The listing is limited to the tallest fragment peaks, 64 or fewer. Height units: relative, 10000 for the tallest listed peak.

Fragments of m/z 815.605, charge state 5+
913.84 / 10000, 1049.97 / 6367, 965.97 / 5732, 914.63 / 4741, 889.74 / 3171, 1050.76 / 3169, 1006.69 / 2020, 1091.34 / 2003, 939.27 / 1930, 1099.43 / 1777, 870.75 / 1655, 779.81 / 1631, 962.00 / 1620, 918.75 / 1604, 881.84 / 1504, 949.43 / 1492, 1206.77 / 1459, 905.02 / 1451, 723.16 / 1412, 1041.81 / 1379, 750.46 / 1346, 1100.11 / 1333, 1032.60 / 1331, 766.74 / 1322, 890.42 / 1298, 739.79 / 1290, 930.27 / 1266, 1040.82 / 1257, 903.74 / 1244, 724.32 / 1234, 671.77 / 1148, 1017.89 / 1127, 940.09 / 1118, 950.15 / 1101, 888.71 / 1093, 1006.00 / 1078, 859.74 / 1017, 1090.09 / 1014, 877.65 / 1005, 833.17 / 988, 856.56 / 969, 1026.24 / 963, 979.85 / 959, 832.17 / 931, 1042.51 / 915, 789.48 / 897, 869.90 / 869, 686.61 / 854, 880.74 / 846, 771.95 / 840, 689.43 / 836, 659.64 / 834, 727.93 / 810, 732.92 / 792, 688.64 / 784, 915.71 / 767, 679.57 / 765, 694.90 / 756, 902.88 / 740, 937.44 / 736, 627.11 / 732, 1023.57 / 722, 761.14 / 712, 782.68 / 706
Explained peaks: 832.17 b_15++ | 889.74 b_16++ | 913.84 y_16++ | 918.75 y_8 | 1006.69 y_18++ | 1049.97 y_19++ | 1206.77 y_22++
Top candidate: TIVMGVNHTEYQASMDVVSNASC[+57.0215]TTN[+0.9840]C[+57.0215]LAPLVHVLLK (40%); TIVMGVN[+0.9840]HTEYQASMDVVSNASC[+57.0215]TTNC[+57.0215]LAPLVHVLLK (15%); TIVMGVNHTEYQASMDVVSN[+0.9840]ASC[+57.0215]TTNC[+57.0215]LAPLVHVLLK (10%); TIVMGVNHTEYQ[+0.9840]ASMDVVSNASC[+57.0215]TTNC[+57.0215]LAPLVHVLLK (10%)
Neutral mass: 4072.989 Da

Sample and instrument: Origin (species): Euglena gracilis. The sample: strain: Z1; medium: Hutner's medium; material: flagellar fraction. The peptides result from digestion with trypsin. Peptides were fragmented with CID and the spectra were recorded on LTQ Orbitrap Velos. Fragment tolerance: 0.5 m/z.